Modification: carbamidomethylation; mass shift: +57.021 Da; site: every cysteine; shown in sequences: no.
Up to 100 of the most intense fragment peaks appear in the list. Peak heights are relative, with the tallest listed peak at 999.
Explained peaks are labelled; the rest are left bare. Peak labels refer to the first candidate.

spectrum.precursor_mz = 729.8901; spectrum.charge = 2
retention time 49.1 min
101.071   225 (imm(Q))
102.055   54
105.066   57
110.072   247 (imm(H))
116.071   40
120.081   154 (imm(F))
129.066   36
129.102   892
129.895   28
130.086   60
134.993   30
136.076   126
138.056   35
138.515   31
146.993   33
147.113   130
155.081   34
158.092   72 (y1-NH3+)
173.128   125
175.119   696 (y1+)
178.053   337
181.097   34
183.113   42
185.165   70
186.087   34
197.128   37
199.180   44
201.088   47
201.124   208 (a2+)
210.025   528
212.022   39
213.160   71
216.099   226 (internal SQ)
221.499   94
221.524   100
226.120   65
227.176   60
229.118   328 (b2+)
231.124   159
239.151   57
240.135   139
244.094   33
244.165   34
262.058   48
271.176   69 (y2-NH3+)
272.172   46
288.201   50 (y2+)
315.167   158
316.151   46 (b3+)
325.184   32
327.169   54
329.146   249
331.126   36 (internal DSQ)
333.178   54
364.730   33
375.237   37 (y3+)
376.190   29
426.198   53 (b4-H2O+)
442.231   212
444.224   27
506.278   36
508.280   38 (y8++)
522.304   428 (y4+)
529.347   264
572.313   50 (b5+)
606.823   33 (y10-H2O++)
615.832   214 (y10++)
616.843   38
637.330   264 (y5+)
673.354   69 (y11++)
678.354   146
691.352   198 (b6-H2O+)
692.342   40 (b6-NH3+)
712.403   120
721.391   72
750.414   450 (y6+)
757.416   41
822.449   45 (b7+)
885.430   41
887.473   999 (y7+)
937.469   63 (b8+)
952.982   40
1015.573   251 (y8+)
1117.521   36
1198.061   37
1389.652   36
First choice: LDSQKHIDFSLR
Confidence: very strong, 99%
Chemical formula: C64H103N19O20
Monoisotopic mass: 1457.7627 Da
Mass error: +2.0 ppm
Share of listed intensity explained: 50%
Bonds covered: 11 of 11
Protein match: Small ribosomal subunit protein uS4 (RPS9, P46781)
Position in protein: 151-162
Precursor neutral mass: 1457.766 Da

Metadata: The sample was obtained from Homo sapiens. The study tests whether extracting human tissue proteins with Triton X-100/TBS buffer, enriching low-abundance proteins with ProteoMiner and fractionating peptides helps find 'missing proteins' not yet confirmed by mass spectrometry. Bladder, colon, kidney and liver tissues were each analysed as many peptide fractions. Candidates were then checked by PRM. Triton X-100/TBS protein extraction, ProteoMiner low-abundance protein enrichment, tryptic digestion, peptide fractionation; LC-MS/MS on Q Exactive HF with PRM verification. Sample conditions: material: colon tissue; method: LC-MS/MS, Q Exactive HF. The sample was digested using trypsin. Fragmentation was done with HCD.